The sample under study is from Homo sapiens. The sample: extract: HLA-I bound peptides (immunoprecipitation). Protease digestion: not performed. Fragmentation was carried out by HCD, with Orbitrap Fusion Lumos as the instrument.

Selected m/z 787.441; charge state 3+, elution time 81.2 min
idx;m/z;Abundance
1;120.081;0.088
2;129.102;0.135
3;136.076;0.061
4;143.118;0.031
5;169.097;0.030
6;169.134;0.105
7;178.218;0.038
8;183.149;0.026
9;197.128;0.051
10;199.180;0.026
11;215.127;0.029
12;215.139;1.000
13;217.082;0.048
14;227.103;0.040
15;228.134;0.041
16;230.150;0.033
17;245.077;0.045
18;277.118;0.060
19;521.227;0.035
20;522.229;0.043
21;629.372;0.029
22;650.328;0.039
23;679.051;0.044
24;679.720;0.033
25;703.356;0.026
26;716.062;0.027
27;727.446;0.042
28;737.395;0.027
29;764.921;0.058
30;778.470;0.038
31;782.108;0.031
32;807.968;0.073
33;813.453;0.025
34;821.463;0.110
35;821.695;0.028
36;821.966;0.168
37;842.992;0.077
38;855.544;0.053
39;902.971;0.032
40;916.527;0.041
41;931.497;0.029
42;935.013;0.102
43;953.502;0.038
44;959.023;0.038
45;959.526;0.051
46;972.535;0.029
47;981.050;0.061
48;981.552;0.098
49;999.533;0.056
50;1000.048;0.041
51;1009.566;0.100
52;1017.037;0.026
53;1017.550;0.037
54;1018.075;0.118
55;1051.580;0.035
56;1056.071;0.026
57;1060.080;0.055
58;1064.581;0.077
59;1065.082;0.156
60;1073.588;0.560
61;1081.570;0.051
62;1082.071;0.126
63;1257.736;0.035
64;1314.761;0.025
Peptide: TKIIRDKGTMLGKIEFEGQPV
Probability correct: 0.98
Molecular formula: C105H178N28O31S
Calculated mass: 2359.2934 Da
Intensity explained: 54%
Bonds covered: 11 of 20
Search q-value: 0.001
From protein: Carbamoyl-phosphate synthase [ammonia], mitochondrial (CPS1, P31327)
Location: 170-190
Fragment matches:
ion	m/z
imm. F	120.081
y2-H2O+	197.128
y2+	215.139
b2+	230.150
int. EF	277.118
b11++	629.372
b6+	727.446
b14++	778.470
b15++	842.992
b7+	855.544
b16++	916.527
b17-NH3++	972.535
b17++	981.050
b17++ isotope	981.552
b18++	1009.566
b19-H2O++	1064.581
b19-NH3++	1065.082
b19++	1073.588
b11+	1257.736
b12+	1314.761